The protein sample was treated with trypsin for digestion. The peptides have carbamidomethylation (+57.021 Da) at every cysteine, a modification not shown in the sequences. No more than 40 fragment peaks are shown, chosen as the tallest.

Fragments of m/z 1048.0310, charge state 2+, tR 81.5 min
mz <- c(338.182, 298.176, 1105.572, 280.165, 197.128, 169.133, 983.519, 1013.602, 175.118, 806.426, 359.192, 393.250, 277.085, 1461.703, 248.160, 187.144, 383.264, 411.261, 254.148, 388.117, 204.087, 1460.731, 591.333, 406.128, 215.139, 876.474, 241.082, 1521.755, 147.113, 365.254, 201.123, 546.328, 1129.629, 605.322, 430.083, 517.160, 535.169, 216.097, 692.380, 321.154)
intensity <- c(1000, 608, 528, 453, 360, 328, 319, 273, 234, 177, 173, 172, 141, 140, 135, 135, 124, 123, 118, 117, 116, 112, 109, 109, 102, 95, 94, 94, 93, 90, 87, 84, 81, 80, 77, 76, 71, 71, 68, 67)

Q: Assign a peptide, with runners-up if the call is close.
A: PVTIYSTNNPTTNTTIETK
Conf.: high
Other contenders: -

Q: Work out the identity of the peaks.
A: 147.113 y(1), 169.133 a(2), 187.144 int(TI-CO), 197.128 b(2), 201.123 int(VT), 215.139 int(TI), 216.097 int(TN), 248.160 y(2), 280.165 b(3)-H2O, 298.176 b(3), 359.192 y(3)-H2O, 383.264 a(4), 393.250 b(4)-H2O, 411.261 b(4), 591.333 y(5), 692.380 y(6), 806.426 y(7), 1105.572 y(10)